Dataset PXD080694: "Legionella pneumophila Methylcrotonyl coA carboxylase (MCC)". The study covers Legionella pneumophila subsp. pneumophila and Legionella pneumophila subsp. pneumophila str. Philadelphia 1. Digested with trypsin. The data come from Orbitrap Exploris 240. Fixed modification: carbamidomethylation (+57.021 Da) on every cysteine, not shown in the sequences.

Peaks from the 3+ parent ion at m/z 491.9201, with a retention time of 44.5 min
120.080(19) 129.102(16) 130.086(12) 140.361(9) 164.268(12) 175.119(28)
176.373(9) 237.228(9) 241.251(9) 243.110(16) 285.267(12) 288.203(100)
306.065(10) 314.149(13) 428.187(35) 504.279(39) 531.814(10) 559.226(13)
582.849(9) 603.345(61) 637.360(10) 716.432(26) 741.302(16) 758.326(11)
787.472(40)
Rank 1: NQANMQALVTDLR
Match confidence: 0.99
Lower-ranked matches: none close
Modified residues: none
Formula: C60H104N20O21S
Monoisotopic mass: 1472.7406 Da
Bonds covered: 10 of 12
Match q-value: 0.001
Protein match: Propionyl CoA carboxylase beta subunit (lpg1827, Q5ZUH1)
Position in protein: 18-30
Species: Legionella pneumophila
Measured neutral mass: 1472.738 Da
Specificity: one end was not made by the enzyme
Order not shown by the fragments: N1-Q2, T10-D11
Assigned peaks:
120.080(19) [none] 129.102(16) [none] 130.086(12) [none] 140.361(9) [none] 164.268(12) [none] 175.119(28) [y1+]
176.373(9) [none] 237.228(9) [none] 241.251(9) [none] 243.110(16) [b2+] 285.267(12) [none] 288.203(100) [y2+]
306.065(10) [none] 314.149(13) [b3+] 428.187(35) [b4+] 504.279(39) [y4+] 531.814(10) [none] 559.226(13) [b5+]
582.849(9) [none] 603.345(61) [y5+] 637.360(10) [none] 716.432(26) [y6+] 741.302(16) [b7-NH3+] 758.326(11) [b7+]
787.472(40) [y7+]